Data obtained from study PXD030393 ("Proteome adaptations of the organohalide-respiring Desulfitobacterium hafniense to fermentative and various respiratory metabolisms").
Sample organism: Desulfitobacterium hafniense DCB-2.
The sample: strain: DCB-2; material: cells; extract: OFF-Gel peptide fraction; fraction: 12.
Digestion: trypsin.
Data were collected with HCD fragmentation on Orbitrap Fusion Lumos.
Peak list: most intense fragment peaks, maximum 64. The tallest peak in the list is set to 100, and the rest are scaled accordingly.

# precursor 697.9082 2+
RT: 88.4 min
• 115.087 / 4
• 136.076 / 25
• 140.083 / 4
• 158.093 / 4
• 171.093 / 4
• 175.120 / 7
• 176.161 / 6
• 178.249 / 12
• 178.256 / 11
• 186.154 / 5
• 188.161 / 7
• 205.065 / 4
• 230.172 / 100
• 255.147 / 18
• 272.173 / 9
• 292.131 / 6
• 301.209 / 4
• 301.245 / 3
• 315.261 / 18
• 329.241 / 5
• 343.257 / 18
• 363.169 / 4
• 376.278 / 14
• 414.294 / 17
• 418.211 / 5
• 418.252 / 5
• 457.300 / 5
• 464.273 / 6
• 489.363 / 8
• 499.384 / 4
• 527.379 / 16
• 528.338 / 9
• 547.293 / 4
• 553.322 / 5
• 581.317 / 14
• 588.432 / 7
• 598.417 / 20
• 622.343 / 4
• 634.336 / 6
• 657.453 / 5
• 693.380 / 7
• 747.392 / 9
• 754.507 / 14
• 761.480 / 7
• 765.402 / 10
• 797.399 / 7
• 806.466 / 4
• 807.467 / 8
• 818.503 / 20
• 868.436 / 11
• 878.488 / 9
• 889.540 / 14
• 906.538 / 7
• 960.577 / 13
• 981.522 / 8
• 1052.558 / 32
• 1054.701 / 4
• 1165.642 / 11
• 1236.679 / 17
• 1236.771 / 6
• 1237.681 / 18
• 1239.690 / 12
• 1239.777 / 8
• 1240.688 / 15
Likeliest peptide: [TMT6plex]-IALAYGAAYPR
Certainty: 99%
Mods: a TMT 6/10/11-plex tag on the N-terminus
Theoretical neutral mass: 1393.7921 Da
Precursor mass error: +7.0 ppm
Backbone bonds with an ion: 10 of 10
Protein: Putative 2-succinyl-6-hydroxy-2,4-cyclohexadiene-1-carboxylate synthase (menH, B8FTY9)
Protein positions: 94-104
Species: Desulfitobacterium hafniense
Neutral mass: 1393.802 Da
Order not fixed by the main ion series: none
Assigned peaks: immonium Y = 136.08, y1-NH3 = 158.09, y1 = 175.12, tag ion = 230.17, y2-NH3 = 255.15, y2 = 272.17, internal AYG = 292.13, a1 = 315.26, b1 = 343.26, internal AYGA = 363.17, b2 = 414.29, y3-NH3 = 418.21, a3 = 499.38, b3 = 527.38, b4 = 598.42, y6 = 634.34, b5 = 761.48, y7 = 797.40, b6 = 818.50, y8 = 868.44, b7 = 889.54, b8 = 960.58, y9 = 981.52, y10 = 1052.56
Probably mixed in: [TMT6plex]-VAGAIPPALK[TMT6plex], charge 2, m/z 697.97; its peaks: y1 = 376.28, b3 = 457.30, y2 = 489.36, b4 = 528.34, y4 = 657.45, y5 = 754.51